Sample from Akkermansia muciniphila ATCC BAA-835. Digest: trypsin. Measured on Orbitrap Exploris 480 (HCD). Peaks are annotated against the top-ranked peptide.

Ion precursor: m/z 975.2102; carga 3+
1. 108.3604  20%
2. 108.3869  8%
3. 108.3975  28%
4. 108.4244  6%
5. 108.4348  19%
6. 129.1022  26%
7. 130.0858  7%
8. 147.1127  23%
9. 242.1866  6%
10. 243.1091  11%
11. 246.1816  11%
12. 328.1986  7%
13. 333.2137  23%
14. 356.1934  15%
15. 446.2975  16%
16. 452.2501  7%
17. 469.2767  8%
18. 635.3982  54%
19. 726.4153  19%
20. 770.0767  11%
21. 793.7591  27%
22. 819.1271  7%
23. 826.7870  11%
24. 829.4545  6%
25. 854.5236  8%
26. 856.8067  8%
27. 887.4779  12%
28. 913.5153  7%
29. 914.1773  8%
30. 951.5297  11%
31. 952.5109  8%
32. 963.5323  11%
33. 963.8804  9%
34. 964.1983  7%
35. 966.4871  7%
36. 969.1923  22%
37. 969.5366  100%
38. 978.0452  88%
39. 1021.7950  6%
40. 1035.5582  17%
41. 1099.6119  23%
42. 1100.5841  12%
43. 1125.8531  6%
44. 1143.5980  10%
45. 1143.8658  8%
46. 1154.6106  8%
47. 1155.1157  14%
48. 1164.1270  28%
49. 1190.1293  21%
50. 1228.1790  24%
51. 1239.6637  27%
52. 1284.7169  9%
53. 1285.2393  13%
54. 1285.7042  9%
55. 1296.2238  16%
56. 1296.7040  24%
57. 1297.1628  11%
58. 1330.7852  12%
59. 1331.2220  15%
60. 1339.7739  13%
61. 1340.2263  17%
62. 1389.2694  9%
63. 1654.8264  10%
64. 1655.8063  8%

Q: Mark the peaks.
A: y1 +K at 147.11, y2 +V at 246.18, y3 +S at 333.21, y4 +I at 446.30, y12^2+ at 635.40, y16^2+ at 829.45, y19^2+ +PSL at 978.05, y20^2+ +D at 1035.56, y21^2+ +K at 1099.61, y22^2+ +E at 1164.13, y23^2+ +K at 1228.18, y24^2+ +L at 1284.72, y26^3+ +GL at 913.52, b3 +ANG at 243.11, b4 +L at 356.19, b5 +L at 469.28, b7 +KE at 726.42, b9 +KD at 969.54, b16 at 1654.83, b22^2+ at 1154.61, b23^2+ +A at 1190.13, b24^2+ +V at 1239.66, b27^2+ +ISV at 1389.27, y1-H2O at 129.10, y1-NH3 at 130.09, y22-H2O^2+ at 1155.12, b5-NH3 at 452.25, b9-H2O at 951.53, b9-NH3 at 952.51, a4 at 328.20, int LK at 242.19

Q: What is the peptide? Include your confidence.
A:
- ANGLLKEKDPSLSGEDVREGLVAVISVK (confidence 99%)